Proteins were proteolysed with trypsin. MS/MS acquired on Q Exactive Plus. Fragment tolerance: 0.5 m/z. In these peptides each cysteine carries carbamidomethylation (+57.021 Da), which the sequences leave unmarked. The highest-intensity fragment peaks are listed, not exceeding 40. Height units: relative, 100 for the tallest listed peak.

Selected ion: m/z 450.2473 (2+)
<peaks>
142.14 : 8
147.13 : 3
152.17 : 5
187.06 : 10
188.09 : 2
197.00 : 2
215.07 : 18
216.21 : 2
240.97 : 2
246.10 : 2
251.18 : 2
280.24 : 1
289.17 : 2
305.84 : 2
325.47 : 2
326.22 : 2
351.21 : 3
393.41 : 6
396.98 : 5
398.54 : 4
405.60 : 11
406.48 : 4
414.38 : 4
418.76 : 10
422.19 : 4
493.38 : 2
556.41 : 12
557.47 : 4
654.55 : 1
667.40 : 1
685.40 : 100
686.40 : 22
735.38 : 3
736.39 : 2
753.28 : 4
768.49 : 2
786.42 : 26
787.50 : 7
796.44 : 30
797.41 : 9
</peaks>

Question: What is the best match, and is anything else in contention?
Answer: LTEYFVK
Confidence in the match: 0.99

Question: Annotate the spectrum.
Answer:
  147.13 y_1
  187.06 a_2
  215.07 b_2
  393.41 y_3
  556.41 y_4
  557.47 y_4+i
  685.40 y_5
  686.40 y_5+i
  735.38 b_6-H2O
  736.39 b_6-H2O+i
  753.28 b_6
  768.49 y_6-H2O
  786.42 y_6
  787.50 y_6+i